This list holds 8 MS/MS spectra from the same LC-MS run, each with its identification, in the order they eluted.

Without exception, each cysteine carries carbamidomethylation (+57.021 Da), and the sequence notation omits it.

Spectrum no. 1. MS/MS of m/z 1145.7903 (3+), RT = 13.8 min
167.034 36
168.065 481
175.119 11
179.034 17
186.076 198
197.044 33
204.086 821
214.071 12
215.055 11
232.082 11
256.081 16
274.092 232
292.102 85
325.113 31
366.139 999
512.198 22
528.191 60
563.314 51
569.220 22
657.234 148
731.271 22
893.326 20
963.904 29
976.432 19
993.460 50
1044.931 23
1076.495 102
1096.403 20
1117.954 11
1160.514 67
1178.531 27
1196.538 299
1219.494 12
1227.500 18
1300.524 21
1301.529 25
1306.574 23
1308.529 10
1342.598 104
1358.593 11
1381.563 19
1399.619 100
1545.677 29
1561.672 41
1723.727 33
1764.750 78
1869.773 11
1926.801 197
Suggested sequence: NNSDISSTR plus an N-glycan near 2442 Da; its composition is open [fairly high, 90%]
Labelled peaks:
168.065	oxonium HexNAc-2H2O
175.119	y1
186.076	oxonium HexNAc-H2O
204.086	oxonium HexNAc
366.139	oxonium HexHexNAc
512.198	oxonium HexHexNAcFuc
528.191	oxonium Hex2HexNAc
563.314	y5
993.460	Y0
1196.538	Y1
1342.598	Y1+Fuc
1399.619	Y2
1545.677	Y2+Fuc
1561.672	Y3
1723.727	Y4

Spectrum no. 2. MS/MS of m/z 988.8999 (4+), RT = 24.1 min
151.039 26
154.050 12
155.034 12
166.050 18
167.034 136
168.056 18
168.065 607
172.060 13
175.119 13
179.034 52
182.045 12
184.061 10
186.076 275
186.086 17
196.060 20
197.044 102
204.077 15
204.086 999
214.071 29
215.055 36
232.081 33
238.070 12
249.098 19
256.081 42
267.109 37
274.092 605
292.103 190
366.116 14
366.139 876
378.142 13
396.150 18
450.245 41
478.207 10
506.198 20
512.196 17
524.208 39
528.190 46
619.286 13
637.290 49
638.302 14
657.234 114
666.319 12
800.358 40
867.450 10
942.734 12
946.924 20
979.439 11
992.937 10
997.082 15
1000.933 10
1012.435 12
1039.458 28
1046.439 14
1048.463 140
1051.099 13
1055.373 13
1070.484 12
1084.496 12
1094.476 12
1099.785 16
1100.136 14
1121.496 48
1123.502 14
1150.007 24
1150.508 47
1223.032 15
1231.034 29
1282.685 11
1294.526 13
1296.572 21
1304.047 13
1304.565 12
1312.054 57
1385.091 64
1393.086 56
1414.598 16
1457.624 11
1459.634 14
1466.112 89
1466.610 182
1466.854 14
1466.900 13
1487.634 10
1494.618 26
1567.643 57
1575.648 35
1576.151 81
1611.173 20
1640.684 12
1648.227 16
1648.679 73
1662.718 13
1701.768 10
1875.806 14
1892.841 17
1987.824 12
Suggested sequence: EHEGAIYPDN[Glycan:HexNAc4Hex5Fuc1NeuAc1]TTDFQR [fairly high, 90%]
Theoretical neutral mass: 3951.5686 Da
Mass error: +0.5 ppm
Intensity explained: 72%
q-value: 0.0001
Labelled peaks:
168.065	oxonium HexNAc-2H2O
175.119	y1
186.076	oxonium HexNAc-H2O
204.086	oxonium HexNAc
249.098	b2-H2O
267.109	b2
274.092	oxonium NeuAc-H2O
292.103	oxonium NeuAc
366.139	oxonium HexHexNAc
378.142	b3-H2O
396.150	b3
450.245	y3
506.198	b5-H2O
512.196	oxonium HexHexNAcFuc
524.208	b5
528.190	oxonium Hex2HexNAc
619.286	b6-H2O
637.290	b6
657.234	oxonium HexHexNAcNeuAc
666.319	y5
800.358	b7
946.924	Y0^2
1012.435	b9
1048.463	Y1^2
1121.496	Y1+Fuc^2
1150.007	Y2^2
1150.508	Y2^2+i
1223.032	Y2+Fuc^2
1231.034	Y3^2
1312.054	Y4^2
1393.086	Y5^2
1892.841	Y0

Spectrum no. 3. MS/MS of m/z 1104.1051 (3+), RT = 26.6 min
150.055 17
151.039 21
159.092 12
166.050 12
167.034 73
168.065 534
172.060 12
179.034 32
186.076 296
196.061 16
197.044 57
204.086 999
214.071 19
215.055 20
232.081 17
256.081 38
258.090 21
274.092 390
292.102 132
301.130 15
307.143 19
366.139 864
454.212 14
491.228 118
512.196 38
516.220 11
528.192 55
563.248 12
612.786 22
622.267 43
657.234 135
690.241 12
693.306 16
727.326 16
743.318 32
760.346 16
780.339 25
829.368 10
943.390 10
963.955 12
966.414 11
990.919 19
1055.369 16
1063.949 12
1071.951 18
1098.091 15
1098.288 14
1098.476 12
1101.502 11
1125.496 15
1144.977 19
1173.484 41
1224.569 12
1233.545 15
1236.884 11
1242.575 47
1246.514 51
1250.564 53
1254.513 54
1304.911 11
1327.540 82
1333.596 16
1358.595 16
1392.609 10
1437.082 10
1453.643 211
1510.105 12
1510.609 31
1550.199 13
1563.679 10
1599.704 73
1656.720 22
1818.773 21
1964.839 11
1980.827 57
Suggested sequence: LGN[Glycan:HexNAc4Hex5Fuc1NeuAc1]WSAMPSCK [fairly high, 90%]
Theoretical neutral mass: 3309.2933 Da
Mass error: +0.1 ppm
Intensity explained: 81%
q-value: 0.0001
Labelled peaks:
159.092	imm. W
168.065	oxonium HexNAc-2H2O
186.076	oxonium HexNAc-H2O
204.086	oxonium HexNAc
274.092	oxonium NeuAc-H2O
292.102	oxonium NeuAc
301.130	NW internal
307.143	y2
366.139	oxonium HexHexNAc
454.212	b4-NH3
491.228	y4
512.196	oxonium HexHexNAcFuc
528.192	oxonium Hex2HexNAc
622.267	y5
657.234	oxonium HexHexNAcNeuAc
693.306	y6
727.326	Y1^2
743.318	b7-NH3
760.346	b7
780.339	y7
966.414	y8
990.919	Y4^2
1071.951	Y5^2
1250.564	Y0
1453.643	Y1
1599.704	Y1+Fuc
1656.720	Y2
1818.773	Y3
1980.827	Y4

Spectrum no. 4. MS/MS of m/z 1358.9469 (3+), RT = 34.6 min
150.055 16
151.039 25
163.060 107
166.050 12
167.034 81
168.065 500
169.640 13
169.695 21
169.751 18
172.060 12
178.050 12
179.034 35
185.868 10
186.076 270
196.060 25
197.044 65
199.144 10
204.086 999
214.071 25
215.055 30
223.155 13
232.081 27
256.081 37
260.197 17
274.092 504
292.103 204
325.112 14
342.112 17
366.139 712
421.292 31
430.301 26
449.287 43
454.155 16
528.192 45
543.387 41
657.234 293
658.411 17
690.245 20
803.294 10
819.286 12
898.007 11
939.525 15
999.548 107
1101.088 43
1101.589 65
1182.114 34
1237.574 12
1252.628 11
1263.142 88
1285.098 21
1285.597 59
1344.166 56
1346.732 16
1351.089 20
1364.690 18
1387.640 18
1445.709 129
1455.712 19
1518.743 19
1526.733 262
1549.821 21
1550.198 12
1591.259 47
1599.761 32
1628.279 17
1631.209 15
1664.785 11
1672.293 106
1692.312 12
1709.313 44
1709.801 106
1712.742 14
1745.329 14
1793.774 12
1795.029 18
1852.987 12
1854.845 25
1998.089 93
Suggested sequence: VVLHPN[Glycan:HexNAc5Hex6NeuAc1]YSQVDIGLIK isolated at M+1 [fairly high, 90%]
Theoretical neutral mass: 4072.8132 Da
Intensity explained: 70%
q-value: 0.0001
Labelled peaks:
168.065	oxonium HexNAc-2H2O
186.076	oxonium HexNAc-H2O
199.144	b2
204.086	oxonium HexNAc
260.197	y2
274.092	oxonium NeuAc-H2O
292.103	oxonium NeuAc
366.139	oxonium HexHexNAc
421.292	a4
430.301	y4
449.287	b4
528.192	oxonium Hex2HexNAc
543.387	y5
657.234	oxonium HexHexNAcNeuAc
658.411	y6
898.007	Y0^2
999.548	Y1^2
1101.088	Y2^2
1101.589	Y2^2+i
1182.114	Y3^2
1252.628	b11
1263.142	Y4^2
1344.166	Y5^2
1346.732	y12
1998.089	Y1

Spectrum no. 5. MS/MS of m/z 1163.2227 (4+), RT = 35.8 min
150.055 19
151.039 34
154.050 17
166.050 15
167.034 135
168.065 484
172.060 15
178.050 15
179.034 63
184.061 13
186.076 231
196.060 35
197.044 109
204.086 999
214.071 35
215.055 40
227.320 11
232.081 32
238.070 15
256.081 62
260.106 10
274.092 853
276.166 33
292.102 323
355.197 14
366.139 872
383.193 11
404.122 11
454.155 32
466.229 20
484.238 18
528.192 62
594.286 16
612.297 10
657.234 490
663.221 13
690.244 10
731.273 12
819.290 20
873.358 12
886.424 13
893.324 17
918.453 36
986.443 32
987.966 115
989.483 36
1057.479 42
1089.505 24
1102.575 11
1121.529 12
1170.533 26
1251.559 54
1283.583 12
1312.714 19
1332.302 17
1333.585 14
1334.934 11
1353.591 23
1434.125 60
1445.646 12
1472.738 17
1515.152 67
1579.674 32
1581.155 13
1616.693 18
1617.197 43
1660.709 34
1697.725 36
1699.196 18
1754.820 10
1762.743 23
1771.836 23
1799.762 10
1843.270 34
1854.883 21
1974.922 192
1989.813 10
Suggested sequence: VCQDCPLLAPLNDTR, glycosylated (about 2878 Da of glycan, composition uncertain) [fairly high, 90%]
Labelled peaks:
168.065	oxonium HexNAc-2H2O
186.076	oxonium HexNAc-H2O
204.086	oxonium HexNAc
260.106	b2
274.092	oxonium NeuAc-H2O
276.166	y2
292.102	oxonium NeuAc
366.139	oxonium HexHexNAc
404.122	CQD internal
528.192	oxonium Hex2HexNAc
657.234	oxonium HexHexNAcNeuAc
663.221	b5
873.358	b7
886.424	Y0^2
986.443	b8
987.966	Y1^2
1057.479	b9
1089.505	Y2^2
1170.533	Y3^2
1251.559	Y4^2
1771.836	Y0
1974.922	Y1

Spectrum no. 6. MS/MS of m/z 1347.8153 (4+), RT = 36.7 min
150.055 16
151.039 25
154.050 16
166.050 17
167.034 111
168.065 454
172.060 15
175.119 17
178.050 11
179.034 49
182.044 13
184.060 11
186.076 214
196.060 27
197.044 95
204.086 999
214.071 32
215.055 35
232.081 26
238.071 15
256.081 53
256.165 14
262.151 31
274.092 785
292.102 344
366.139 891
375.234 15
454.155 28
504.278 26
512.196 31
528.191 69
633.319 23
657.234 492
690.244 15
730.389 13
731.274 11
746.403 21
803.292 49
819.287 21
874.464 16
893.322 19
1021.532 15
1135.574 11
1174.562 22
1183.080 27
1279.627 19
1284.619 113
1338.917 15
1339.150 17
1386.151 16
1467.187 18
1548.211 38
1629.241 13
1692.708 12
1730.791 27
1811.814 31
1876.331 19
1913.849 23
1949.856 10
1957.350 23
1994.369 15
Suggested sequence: AALAAFNAQNNGSNFQLEEISR carrying about 3023 Da of N-glycan of unsettled composition [fairly high, 90%]
Labelled peaks:
168.065	oxonium HexNAc-2H2O
175.119	y1
186.076	oxonium HexNAc-H2O
204.086	oxonium HexNAc
256.165	b3
262.151	y2
274.092	oxonium NeuAc-H2O
292.102	oxonium NeuAc
366.139	oxonium HexHexNAc
375.234	y3
504.278	y4
528.191	oxonium Hex2HexNAc
633.319	y5
657.234	oxonium HexHexNAcNeuAc
730.389	b8
746.403	y6
874.464	y7
1021.532	y8
1135.574	y9
1183.080	Y0^2
1279.627	y11
1284.619	Y1^2
1386.151	Y2^2
1467.187	Y3^2
1548.211	Y4^2
1629.241	Y5^2

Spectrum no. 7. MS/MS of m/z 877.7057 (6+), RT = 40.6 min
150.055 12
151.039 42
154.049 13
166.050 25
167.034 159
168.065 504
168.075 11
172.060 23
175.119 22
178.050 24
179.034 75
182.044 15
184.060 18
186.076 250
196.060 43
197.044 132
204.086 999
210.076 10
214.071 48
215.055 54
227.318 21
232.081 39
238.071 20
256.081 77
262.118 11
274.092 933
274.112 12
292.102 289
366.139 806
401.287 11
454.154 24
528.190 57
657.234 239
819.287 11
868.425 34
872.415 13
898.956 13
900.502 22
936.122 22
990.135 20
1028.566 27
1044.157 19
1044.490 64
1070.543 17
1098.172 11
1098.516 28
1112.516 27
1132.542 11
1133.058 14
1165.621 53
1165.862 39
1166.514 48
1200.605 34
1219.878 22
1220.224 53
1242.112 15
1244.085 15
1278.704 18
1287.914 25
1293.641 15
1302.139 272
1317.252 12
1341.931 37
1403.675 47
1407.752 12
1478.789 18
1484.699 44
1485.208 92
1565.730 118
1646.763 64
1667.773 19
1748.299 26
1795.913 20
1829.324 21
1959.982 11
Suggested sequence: FN[Glycan:HexNAc5Hex6NeuAc3]LTETSEAEIHQSFQHLLR [fairly high, 90%]
Theoretical neutral mass: 5260.1870 Da
Mass error: +0.7 ppm
Intensity explained: 79%
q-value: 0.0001
Labelled peaks:
168.065	oxonium HexNAc-2H2O
175.119	y1
186.076	oxonium HexNAc-H2O
204.086	oxonium HexNAc
262.118	b2
274.092	oxonium NeuAc-H2O
292.102	oxonium NeuAc
366.139	oxonium HexHexNAc
401.287	y3
528.190	oxonium Hex2HexNAc
657.234	oxonium HexHexNAcNeuAc
868.425	Y1^3
900.502	y7
936.122	Y2^3
990.135	Y3^3
1028.566	y8
1044.157	Y4^3
1044.490	Y4^3+i
1098.172	Y5^3
1098.516	Y5^3+i
1165.621	y9
1200.605	Y0^2
1278.704	y10
1302.139	Y1^2
1403.675	Y2^2
1407.752	y11
1478.789	y12
1484.699	Y3^2
1485.208	Y3^2+i
1565.730	Y4^2
1646.763	Y5^2
1795.913	y15

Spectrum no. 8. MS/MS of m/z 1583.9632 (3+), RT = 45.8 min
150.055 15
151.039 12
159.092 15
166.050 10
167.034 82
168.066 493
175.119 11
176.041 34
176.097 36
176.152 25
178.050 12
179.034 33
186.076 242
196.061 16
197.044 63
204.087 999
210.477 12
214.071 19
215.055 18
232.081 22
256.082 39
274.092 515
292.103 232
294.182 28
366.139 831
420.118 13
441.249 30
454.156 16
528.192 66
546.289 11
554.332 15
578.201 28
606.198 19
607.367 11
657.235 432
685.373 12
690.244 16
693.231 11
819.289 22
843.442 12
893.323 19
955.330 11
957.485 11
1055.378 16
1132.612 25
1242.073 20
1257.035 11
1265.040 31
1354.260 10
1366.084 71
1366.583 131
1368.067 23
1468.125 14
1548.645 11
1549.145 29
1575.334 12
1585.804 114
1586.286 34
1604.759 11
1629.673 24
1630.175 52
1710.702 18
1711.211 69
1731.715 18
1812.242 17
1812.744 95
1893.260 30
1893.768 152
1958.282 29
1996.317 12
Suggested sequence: CSDGWSFDATTLDDNGTMLFFK plus an N-glycan near 2222 Da; its composition is open [fairly high, 90%]
Labelled peaks:
159.092	imm. W
168.066	oxonium HexNAc-2H2O
186.076	oxonium HexNAc-H2O
204.087	oxonium HexNAc
274.092	oxonium NeuAc-H2O
292.103	oxonium NeuAc
294.182	y2
366.139	oxonium HexHexNAc
420.118	b4
441.249	y3
528.192	oxonium Hex2HexNAc
554.332	y4
578.201	a5
606.198	b5
657.235	oxonium HexHexNAcNeuAc
685.373	y5
693.231	b6
843.442	y7
955.330	b8
957.485	y8
1366.084	Y1^2
1366.583	Y1^2+i
1548.645	Y3^2
1549.145	Y3^2+i
1629.673	Y4^2
1630.175	Y4^2+i
1710.702	Y5^2
1711.211	Y5^2+i

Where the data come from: Experimental condition: material: plasma. The protease here was trypsin. Fragmentation | HCD.